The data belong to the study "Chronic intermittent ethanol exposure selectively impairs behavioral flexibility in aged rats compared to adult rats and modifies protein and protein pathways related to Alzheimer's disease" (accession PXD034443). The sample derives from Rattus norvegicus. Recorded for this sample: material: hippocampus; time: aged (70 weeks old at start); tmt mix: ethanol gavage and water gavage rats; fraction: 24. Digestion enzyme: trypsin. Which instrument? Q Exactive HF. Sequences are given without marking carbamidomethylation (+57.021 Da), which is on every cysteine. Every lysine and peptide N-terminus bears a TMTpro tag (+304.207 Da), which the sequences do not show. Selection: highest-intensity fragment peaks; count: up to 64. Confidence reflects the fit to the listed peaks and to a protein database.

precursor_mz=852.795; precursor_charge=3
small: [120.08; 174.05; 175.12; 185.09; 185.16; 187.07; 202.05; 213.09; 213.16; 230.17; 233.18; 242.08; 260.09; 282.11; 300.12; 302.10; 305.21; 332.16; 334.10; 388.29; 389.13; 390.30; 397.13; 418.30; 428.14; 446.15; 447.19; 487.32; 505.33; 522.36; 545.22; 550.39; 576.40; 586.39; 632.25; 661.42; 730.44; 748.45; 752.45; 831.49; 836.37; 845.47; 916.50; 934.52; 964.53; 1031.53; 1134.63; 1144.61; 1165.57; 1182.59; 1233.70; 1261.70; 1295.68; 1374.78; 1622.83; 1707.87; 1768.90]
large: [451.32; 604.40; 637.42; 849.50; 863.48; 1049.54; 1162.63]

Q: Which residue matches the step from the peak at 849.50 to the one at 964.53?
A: The gap equals 115.03 and corresponds to aspartate (D), which has a residue mass of 115.03.

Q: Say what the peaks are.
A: y1 +K at 451.32, y2 +V at 550.39, y3 +S at 637.42, y4 +D at 752.45, y5 +P at 849.50, y6 +D at 964.53, y7 +W[Dioxidation] at 1182.59, y8 +I at 1295.68, b1 +I at 418.30, b2 +S at 505.33, b3 +V at 604.40, b4 +G at 661.42, b5 +S at 748.45, b6 +D at 863.48, b7 +A at 934.52, b8 +D at 1049.54, b9 +L at 1162.63, b10 +V at 1261.70, b11 +I at 1374.78, b13 +W[Dioxidation]D at 1707.87, y5-H2O at 831.49, y7-NH3 at 1165.57, b2-H2O at 487.32, b3-H2O at 586.39, b5-H2O at 730.44, b6-H2O at 845.47, b7-H2O at 916.50, b8-H2O at 1031.53, b9-H2O at 1144.61, a1 at 390.30, a3 at 576.40, a9 at 1134.63, a10 at 1233.70, internal DP-CO at 185.09, internal LV-CO at 185.16, internal DA at 187.07, internal DP at 213.09, internal LV at 213.16, internal GSD-H2O at 242.08, internal GSD at 260.09, internal PDS-H2O at 282.11, internal PDS at 300.12, internal DAD at 302.10, internal IW[Dioxidation] at 332.16, internal W[Dioxidation]D at 334.10, internal SDAD at 389.13, internal IW[Dioxidation]D at 447.19, whole tag at 305.21

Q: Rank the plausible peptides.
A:
#1 ISVGSDADLVIW[Dioxidation]DPDSVK: 0.90

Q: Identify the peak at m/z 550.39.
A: At m/z 550.39: y2, corresponding to the last 2 residues (VK), charge 1+.